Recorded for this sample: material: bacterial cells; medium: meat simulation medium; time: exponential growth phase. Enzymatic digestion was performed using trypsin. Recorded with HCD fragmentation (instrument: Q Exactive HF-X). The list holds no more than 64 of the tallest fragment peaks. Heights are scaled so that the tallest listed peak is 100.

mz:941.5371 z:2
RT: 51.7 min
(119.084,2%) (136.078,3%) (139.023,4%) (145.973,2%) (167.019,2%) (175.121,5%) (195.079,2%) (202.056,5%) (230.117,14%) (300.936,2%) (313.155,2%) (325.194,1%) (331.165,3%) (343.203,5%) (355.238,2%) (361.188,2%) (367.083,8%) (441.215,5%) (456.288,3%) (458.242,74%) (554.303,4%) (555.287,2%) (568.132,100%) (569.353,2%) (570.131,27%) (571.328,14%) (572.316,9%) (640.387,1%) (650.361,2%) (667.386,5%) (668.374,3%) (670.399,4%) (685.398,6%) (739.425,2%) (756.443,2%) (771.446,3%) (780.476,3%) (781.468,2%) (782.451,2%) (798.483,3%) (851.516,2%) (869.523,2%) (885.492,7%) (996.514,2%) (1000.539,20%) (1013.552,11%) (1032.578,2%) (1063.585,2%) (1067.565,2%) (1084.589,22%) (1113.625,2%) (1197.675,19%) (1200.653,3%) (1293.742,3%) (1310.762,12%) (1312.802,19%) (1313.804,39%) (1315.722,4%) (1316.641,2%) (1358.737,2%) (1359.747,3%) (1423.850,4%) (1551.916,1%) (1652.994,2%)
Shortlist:
- TQTQLLLAQNTVIPGER 99%
Modifications: none
Elemental formula: C81H140N24O27
Calculated mass: 1881.0320 Da
Precursor error: +14.7 ppm
Backbone bonds with an ion: 14 of 16
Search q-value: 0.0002
Protein match: N-acetyltransferase (ynaD, A0A1D2KWN8)
Location: 6-22
Fragment assignments: 175.12 y1 | 361.19 y3 | 458.24 y4 | 571.33 y5 | 670.40 y6 | 771.45 y7 | 885.49 y8 | 1013.55 y9 | 1084.59 y10 | 1197.68 y11 | 1310.76 y12 | 1423.85 y13 | 1551.92 y14 | 230.12 b2 | 331.17 b3 | 572.32 b5 | 685.40 b6 | 798.48 b7 | 869.52 b8 | 1067.57 y10-17 | 313.16 b3-18 | 441.22 b4-18 | 554.30 b5-18 | 555.29 b5-17 | 667.39 b6-18 | 668.37 b6-17 | 780.48 b7-18 | 851.52 b8-18 | 1293.74 b12-18 | 325.19 internal-TQL-18 | 343.20 internal-TQL | 355.24 internal-QLL | 456.29 internal-TQLL
Probable second peptide in the scan: YGNTSSASIPVALC(+57.02)DAVR (2+, m/z 940.98): 1000.54 y9 | 1113.63 y10 | 1200.65 y11 | 1358.74 y13